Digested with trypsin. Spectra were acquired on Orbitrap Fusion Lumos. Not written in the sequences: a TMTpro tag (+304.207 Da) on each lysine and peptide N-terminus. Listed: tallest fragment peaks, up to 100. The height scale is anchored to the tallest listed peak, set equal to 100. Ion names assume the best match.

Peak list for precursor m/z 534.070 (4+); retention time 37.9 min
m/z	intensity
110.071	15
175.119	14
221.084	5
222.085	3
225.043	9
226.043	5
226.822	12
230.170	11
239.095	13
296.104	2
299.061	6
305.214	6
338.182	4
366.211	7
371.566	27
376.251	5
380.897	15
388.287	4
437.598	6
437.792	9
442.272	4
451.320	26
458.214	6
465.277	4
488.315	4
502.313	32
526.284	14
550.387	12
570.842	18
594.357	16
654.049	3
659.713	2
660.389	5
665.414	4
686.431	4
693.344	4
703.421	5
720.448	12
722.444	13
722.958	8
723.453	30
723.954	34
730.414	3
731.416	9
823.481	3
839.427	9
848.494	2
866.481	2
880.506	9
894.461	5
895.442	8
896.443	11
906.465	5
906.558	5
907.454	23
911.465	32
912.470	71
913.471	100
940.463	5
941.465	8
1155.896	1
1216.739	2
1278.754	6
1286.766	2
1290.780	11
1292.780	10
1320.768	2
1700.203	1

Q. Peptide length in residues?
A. Peptide length = 11 residues.

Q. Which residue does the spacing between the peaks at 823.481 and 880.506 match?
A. With a residue mass of 57.021, glycine (G) matches the gap of 57.025.

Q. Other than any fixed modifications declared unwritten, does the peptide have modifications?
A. No, none.

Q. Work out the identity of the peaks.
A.
- y1, 451.320
- y2, 550.387
- y3, 665.414
- y5, 823.481
- y6, 880.506
- b1, 442.272
- b2++, 437.792
- b3++, 502.313
- b4++, 570.842
- b4+++, 380.897
- b6+++, 437.598
- b6-H2O, 1292.780
- H immonium, 110.071
- whole tag, 305.214

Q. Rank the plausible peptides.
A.
* HKEHLGTGDVK (99%)

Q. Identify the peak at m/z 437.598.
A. At m/z 437.598 the ion is b6+++, which denotes the first 6 residues (HKEHLG), charge 3+.